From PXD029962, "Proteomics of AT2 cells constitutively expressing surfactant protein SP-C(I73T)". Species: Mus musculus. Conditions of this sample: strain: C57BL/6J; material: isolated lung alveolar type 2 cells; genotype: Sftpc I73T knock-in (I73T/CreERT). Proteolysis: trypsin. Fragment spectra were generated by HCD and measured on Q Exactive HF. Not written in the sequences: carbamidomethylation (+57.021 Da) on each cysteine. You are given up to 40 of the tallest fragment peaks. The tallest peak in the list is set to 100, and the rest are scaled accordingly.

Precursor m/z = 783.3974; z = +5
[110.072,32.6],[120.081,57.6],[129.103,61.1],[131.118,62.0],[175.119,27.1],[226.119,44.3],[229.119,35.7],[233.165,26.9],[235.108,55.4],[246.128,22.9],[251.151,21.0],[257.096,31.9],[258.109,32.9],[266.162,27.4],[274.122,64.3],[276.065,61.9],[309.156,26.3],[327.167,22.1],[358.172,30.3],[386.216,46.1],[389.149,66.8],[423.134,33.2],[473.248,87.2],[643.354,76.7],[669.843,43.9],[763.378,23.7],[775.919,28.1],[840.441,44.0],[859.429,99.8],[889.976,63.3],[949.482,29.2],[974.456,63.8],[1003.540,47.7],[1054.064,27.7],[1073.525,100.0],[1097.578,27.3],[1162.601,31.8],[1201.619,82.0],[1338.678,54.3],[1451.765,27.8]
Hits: {"ICDFSNASKPQTIQESTGGIVEVLHKVDSEGISPNR": "high"}
Modifications: only the fixed ones | Formula: C166H270N48O59S | Precursor mass error: +4.7 ppm | Share of listed intensity explained: 84% | Bond coverage: 18 of 35 | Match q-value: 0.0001 | Organism: Mus musculus | Observed mass: 3911.951 Da
Matched peaks: 110.072 [imm(H)], 120.081 [imm(F)], 175.119 [y1+], 226.119 [PQ internal], 229.119 [VE internal], 235.108 [FS internal], 246.128 [a2+], 251.151 [LH internal], 258.109 [QE internal], 266.162 [HK internal], 274.122 [b2+], 276.065 [CD internal], 309.156 [PQT-H2O internal], 327.167 [PQT internal], 386.216 [y3+], 389.149 [b3+], 423.134 [CDF internal], 473.248 [y4+], 643.354 [y6+], 669.843 [y12++], 775.919 [y14++], 840.441 [y15++], 859.429 [y8+], 889.976 [y16++], 974.456 [y9+], 1003.540 [y19++], 1054.064 [y20++], 1073.525 [y10+], 1097.578 [y21++], 1201.619 [y11+], 1338.678 [y12+], 1451.765 [y13+]